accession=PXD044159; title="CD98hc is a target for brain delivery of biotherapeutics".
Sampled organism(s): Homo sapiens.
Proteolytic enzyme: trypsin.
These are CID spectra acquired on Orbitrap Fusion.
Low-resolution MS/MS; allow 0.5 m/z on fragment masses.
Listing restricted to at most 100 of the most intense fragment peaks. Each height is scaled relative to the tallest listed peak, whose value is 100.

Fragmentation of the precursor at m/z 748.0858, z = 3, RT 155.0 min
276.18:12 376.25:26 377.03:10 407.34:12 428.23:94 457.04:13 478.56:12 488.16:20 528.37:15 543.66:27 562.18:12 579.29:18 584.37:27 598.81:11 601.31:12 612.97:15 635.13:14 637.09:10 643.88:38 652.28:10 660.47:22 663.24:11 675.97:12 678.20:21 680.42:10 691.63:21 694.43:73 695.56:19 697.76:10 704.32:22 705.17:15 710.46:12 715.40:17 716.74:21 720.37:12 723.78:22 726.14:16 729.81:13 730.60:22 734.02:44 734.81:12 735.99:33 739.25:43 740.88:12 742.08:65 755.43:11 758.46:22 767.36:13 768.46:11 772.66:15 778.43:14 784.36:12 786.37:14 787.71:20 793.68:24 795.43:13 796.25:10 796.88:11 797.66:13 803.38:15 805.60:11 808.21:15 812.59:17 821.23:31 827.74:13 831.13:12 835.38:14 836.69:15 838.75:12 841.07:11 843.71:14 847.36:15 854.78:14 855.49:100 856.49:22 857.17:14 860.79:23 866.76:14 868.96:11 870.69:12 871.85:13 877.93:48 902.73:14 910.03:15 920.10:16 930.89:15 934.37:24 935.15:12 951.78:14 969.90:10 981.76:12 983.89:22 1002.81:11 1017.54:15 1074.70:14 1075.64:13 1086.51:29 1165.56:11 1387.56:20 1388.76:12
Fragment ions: 376.25 -> y1, 428.23 -> y5 2+, 543.66 -> y7 2+ or b7 2+, 562.18 -> y2, 579.29 -> b8 2+ or y8 2+, 643.88 -> b9 2+, 694.43 -> b10 2+, 734.02 -> b11-H2O 2+, 742.08 -> parent-H2O 3+, 758.46 -> y4, 841.07 -> b13 2+, 855.49 -> y5, 856.49 -> y5 isotope, 1086.51 -> b7, 1387.56 -> b10, 1388.76 -> b10 isotope
What it could be:
  (tmt)-QELNQMLAETPPVWK(tmt) 90%
Modified residues: a TMT 6/10/11-plex tag on the N-terminus and a TMT 6/10/11-plex tag on K15 | Formula: C96[13C]8H166N22[15N]2O28S | Theoretical neutral mass: 2241.2233 Da | Precursor error: +5.5 ppm | Bond coverage: 6 of 14 | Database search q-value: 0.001 | Protein match: Calcium uptake protein 3, mitochondrial (MICU3, Q86XE3) | Position in protein: 189-203 | Organism: Homo sapiens | Precursor neutral mass: 2241.236 Da